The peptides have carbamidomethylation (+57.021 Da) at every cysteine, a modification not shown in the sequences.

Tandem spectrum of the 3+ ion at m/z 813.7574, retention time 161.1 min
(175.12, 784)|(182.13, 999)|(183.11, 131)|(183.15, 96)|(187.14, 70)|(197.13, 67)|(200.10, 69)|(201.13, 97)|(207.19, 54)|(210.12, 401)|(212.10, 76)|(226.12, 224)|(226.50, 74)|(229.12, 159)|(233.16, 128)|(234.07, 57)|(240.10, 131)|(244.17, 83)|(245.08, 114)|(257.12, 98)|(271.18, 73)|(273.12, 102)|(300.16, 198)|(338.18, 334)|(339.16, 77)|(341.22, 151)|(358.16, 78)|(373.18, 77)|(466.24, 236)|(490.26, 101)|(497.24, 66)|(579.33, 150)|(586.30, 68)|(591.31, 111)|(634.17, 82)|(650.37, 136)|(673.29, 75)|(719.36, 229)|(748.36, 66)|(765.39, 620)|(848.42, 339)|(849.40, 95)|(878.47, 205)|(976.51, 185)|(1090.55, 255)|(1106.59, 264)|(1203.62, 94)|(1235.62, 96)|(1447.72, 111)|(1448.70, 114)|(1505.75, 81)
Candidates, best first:
#1 (-17.03)-QVQQLADLIDEINKEQTSLDR, 98%
Elemental formula: C103H171N29O39 | Bond coverage: 10 of 20 | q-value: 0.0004 | Order not shown by the fragments: Q1-Q3, Q4-I9, D10-E11, S18-D20
Annotation:
mz,ion
175.12,y1+
183.11,a2+
273.12,y2-NH3+
300.16,internal-LAD
339.16,b3+
358.16,internal-IDE
490.26,y4+
591.31,y5+
719.36,y6+
748.36,b7-H2O+
848.42,y7+
976.51,y8+
1090.55,y9+
1203.62,y10+
1447.72,y12+

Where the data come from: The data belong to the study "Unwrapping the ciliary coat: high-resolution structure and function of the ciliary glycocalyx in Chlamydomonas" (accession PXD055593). The sample was taken from Chlamydomonas reinhardtii. The study characterises the ciliary glycocalyx of Chlamydomonas reinhardtii, whose main component is the mucin-like glycoprotein FMG1B, using cryo-EM, cryo-ET and proteomics, and compares wild type with fmg1b and fmg1a-fmg1b mutants. The runs deposited here are in-source CID LC-MS/MS analyses of isolated cilia from the wild-type strain, used to identify N-glycosites of FMG1B. Cleavage enzyme: trypsin. Tandem mass spectra were obtained on Q Exactive HF by means of HCD fragmentation.